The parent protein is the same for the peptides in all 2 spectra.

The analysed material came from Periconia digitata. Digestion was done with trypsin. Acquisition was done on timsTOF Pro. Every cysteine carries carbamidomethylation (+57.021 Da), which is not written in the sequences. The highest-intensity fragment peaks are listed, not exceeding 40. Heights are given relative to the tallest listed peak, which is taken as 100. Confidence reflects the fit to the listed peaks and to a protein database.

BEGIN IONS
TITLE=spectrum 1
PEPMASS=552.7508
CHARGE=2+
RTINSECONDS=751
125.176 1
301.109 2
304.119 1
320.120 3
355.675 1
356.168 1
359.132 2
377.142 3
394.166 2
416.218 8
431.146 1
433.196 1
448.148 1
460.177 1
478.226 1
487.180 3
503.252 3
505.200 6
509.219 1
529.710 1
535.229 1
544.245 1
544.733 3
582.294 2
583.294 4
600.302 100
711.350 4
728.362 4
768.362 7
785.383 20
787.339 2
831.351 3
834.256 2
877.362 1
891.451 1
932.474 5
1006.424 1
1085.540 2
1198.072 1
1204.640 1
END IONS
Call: DGFGQPSPSGR
Match confidence: high
Assigned peaks: 600.302 (y6), 785.383 (y8), 416.218 (y4), 768.362 (y8-NH3), 505.200 (b5), 728.362 (y7), 320.120 (b3), 503.252 (y5), 377.142 (b4), 582.294 (y6-H2O), 359.132 (b4-H2O), 356.168 (y7-NH3++), 355.675 (y7-H2O++)

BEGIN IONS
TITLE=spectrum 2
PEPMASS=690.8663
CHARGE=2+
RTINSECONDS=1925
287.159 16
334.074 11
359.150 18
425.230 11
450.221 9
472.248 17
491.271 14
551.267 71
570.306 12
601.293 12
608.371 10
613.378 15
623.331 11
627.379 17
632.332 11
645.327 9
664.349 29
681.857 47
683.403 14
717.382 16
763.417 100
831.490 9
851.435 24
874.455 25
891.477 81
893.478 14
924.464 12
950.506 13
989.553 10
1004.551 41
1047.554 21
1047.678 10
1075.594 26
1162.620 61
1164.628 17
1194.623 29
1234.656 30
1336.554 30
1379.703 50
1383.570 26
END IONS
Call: FASALQVLTESSK
Match confidence: high
Assigned peaks: 763.417 (y7), 891.477 (y8), 551.267 (y5), 1162.620 (y11), 681.857 (parent-H2O++), 1004.551 (y9), 1234.656 (b12), 664.349 (y6), 1075.594 (y10), 874.455 (y8-NH3), 472.248 (b5-H2O), 717.382 (b7), 601.293 (b6-NH3), 450.221 (y4)

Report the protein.
Sorting nexin MVP1 (PDIGIT_LOCUS14420, A0A9W4XWQ1).

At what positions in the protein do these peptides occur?
DGFGQPSPSGR (155-165), FASALQVLTESSK (378-390).

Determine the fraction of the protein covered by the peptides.
Together they cover 24 out of 569 residues (4%).